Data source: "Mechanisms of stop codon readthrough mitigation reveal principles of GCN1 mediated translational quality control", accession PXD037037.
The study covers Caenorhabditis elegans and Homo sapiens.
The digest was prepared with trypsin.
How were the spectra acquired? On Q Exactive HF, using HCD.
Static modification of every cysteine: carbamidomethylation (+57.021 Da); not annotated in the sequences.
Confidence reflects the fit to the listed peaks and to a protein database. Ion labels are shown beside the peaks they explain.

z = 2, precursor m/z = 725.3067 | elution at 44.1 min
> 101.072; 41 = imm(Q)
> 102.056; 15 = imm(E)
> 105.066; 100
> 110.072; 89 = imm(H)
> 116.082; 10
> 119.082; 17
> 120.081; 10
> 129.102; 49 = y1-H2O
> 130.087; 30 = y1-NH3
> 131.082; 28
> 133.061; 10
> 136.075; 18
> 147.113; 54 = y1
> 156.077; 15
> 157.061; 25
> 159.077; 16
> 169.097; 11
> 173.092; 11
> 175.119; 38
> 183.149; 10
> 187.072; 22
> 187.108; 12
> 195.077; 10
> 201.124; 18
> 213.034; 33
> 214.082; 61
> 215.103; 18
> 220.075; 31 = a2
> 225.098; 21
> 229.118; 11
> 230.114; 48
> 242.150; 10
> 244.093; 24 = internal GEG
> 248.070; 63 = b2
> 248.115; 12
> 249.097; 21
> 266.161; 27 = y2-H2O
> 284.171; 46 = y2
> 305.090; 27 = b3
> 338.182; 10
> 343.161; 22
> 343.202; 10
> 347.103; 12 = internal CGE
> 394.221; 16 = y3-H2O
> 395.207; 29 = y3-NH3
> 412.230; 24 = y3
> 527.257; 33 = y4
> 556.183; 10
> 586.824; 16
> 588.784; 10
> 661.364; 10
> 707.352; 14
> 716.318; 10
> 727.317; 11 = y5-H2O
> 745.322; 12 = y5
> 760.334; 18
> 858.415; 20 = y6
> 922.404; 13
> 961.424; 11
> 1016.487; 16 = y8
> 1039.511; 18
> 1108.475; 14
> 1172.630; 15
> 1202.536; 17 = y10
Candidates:
#1 SCGEGTIW[+31.9898]DQHK: 90%
Modified residues: dioxidation on W8 | Formula: C59H88N18O23S | Calculated mass: 1448.5990 Da | Precursor error: -0.1 ppm | Explained intensity: 46% | Bonds covered: 9 of 11 | From protein: Chitin-binding type-2 domain-containing protein (ule-1, O01780) | Species: Caenorhabditis elegans | Measured neutral mass: 1448.599 Da